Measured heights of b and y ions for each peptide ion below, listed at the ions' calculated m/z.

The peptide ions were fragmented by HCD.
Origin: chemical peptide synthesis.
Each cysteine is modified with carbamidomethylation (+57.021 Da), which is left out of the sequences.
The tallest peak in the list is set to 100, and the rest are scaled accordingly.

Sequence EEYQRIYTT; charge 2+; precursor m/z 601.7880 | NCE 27
120.066 <53> (y1)
221.113 <93> (y2)
259.092 <45> (b2)
353.661 <3> (b5^2+)
384.177 <12> (y3)
391.214 <1> (y6^2+)
410.203 <9> (b6^2+)
422.156 <4> (b3)
472.745 <7> (y7^2+)
491.735 <7> (b7^2+)
497.261 <1> (y4)
542.259 <11> (b8^2+)
550.214 <1> (b4)
653.362 <45> (y5)
706.315 <27> (b5)
781.420 <46> (y6)
819.400 <57> (b6)
944.484 <98> (y7)
982.463 <100> (b7)
1073.526 <5> (y8)
1083.510 <26> (b8)

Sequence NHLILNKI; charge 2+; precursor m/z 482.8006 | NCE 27
132.102 <11> (y1)
252.109 <100> (b2)
260.197 <50> (y2)
357.250 <2> (y6^2+)
365.193 <52> (b3)
478.277 <9> (b4)
487.324 <3> (y4)
600.408 <9> (y5)

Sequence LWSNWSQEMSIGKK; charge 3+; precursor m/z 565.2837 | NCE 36
147.113 <60> (y1)
275.208 <10> (y2)
300.171 <46> (b2)
332.229 <50> (y3)
445.313 <25> (y4)
501.246 <6> (b4)
532.345 <42> (y5)
663.386 <40> (y6)
687.325 <18> (b5)
697.840 <11> (y12^2+)
792.428 <53> (y7)
920.487 <28> (y8)
1007.519 <100> (y9)
1193.598 <20> (y10)

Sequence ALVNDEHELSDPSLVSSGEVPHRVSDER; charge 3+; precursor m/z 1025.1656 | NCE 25
175.119 <7> (y1)
185.128 <9> (b2)
284.197 <3> (b3)
304.162 <65> (y2)
498.254 <3> (y8^2+)
513.267 <2> (b5)
547.789 <8> (y9^2+)
642.309 <3> (b6)
727.853 <3> (y13^2+)
777.387 <3> (y14^2+)
779.368 <9> (b7)
908.411 <18> (b8)
925.971 <100> (y17^2+)
983.485 <6> (y18^2+)
1021.495 <10> (b9)
1027.001 <17> (y19^2+)
1083.543 <20> (y20^2+)
1108.527 <4> (b10)
1148.064 <24> (y21^2+)
1216.594 <17> (y22^2+)
1223.554 <30> (b11)
1281.115 <10> (y23^2+)
1338.628 <4> (y24^2+)
1385.668 <28> (b26^2+)
1395.650 <8> (y25^2+)
1445.184 <3> (y26^2+)

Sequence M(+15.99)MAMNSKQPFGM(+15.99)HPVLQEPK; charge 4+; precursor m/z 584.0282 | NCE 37
147.113 <27> (y1)
187.108 <11> (y3^2+)
244.166 <100> (y2)
279.083 <20> (b2)
350.120 <17> (b3)
373.208 <4> (y3)
405.740 <13> (y7^2+)
465.908 <4> (y12^3+)
474.269 <5> (y8^2+)
501.267 <7> (y4)
576.298 <9> (y10^2+)
614.351 <21> (y5)
649.832 <10> (y11^2+)
698.358 <34> (y12^2+)
713.419 <12> (y6)
762.387 <5> (y13^2+)
810.472 <57> (y7)
826.435 <7> (y14^2+)
947.531 <7> (y8)

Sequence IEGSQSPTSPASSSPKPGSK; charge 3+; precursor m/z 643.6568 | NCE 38
147.113 <9> (y1)
234.145 <9> (y2)
243.134 <56> (b2)
291.166 <7> (y3)
300.155 <17> (b3)
307.187 <6> (y6^2+)
350.703 <5> (y7^2+)
387.187 <4> (b4)
388.219 <100> (y4)
437.735 <4> (y9^2+)
515.246 <5> (b5)
516.314 <6> (y5)
521.780 <37> (y11^2+)
565.296 <20> (y12^2+)
602.278 <5> (b6)
613.367 <44> (y6)
615.820 <6> (y13^2+)
664.346 <36> (y14^2+)
700.399 <17> (y7)
707.862 <15> (y15^2+)
787.431 <22> (y8)
843.918 <5> (y18^2+)
874.463 <46> (y9)
945.500 <25> (y10)
1042.553 <93> (y11)
1129.585 <25> (y12)
1230.632 <15> (y13)
1327.685 <27> (y14)
1414.717 <6> (y15)

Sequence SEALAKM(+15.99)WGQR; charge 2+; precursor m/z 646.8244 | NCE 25
175.119 <10> (y1)
217.082 <22> (b2)
288.119 <68> (b3)
303.178 <4> (y2)
360.199 <13> (y3)
401.203 <25> (b4)
411.208 <6> (y6^2+)
446.727 <13> (y7^2+)
472.240 <19> (b5)
503.269 <29> (y8^2+)
538.787 <100> (y9^2+)
546.278 <21> (y4)
600.335 <6> (b6)
603.308 <8> (y10^2+)
693.314 <39> (y5)
747.371 <7> (b7)
821.409 <40> (y6)
892.446 <50> (y7)
933.450 <5> (b8)
990.471 <2> (b9)
1005.530 <10> (y8)
1076.567 <9> (y9)
1118.530 <4> (b10)

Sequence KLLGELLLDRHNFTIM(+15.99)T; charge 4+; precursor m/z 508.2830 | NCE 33
120.066 <100> (y1)
242.186 <13> (b2)
267.101 <20> (y2)
327.713 <2> (b6^2+)
355.270 <13> (b3)
384.255 <2> (b7^2+)
412.292 <12> (b4)
430.263 <3> (b11^3+)
468.277 <34> (b12^3+)
517.300 <54> (b13^3+)
541.334 <80> (b5)
550.982 <100> (b14^3+)
576.361 <5> (b10^2+)
588.677 <13> (b15^3+)
637.689 <2> (b16^3+)
644.890 <21> (b11^2+)
654.419 <93> (b6)
701.912 <22> (b12^2+)
767.503 <22> (b7)
775.446 <23> (b13^2+)
825.970 <60> (b14^2+)
882.512 <10> (b15^2+)
995.614 <4> (b9)

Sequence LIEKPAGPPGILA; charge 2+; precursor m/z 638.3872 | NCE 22
203.139 <64> (y2)
227.175 <31> (b2)
316.223 <2> (y3)
356.218 <14> (b3)
373.245 <1> (y4)
403.742 <2> (b8^2+)
452.269 <3> (b9^2+)
460.782 <1> (y10^2+)
470.297 <7> (y5)
480.779 <29> (b10^2+)
484.313 <11> (b4)
525.303 <13> (y11^2+)
537.321 <100> (b11^2+)
567.350 <10> (y6)
581.366 <1> (b5)
581.845 <4> (y12^2+)
593.863 <62> (b12^2+)
624.372 <7> (y7)
652.403 <7> (b6)
695.409 <1> (y8)
709.424 <9> (b7)
792.461 <18> (y9)
806.477 <4> (b8)
903.530 <1> (b9)
920.556 <6> (y10)
960.551 <14> (b10)
1049.599 <19> (y11)
1073.635 <45> (b11)
1162.683 <1> (y12)

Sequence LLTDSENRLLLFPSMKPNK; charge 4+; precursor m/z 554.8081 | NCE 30
131.081 <1> (y2^2+)
147.113 <9> (y1)
227.175 <10> (b2)
261.156 <4> (y2)
328.223 <6> (b3)
358.208 <17> (y3)
401.218 <88> (y7^2+)
474.752 <25> (y8^2+)
486.303 <5> (y4)
521.780 <3> (b9^2+)
578.322 <2> (b10^2+)
587.836 <3> (y10^2+)
591.994 <6> (y15^3+)
617.344 <7> (y5)
630.336 <13> (y16^3+)
704.376 <18> (y6)
708.398 <2> (b12^2+)
779.450 <4> (y13^2+)
801.429 <100> (y7)
887.488 <13> (y15^2+)
945.001 <10> (y16^2+)
948.497 <16> (y8)
1061.581 <5> (y9)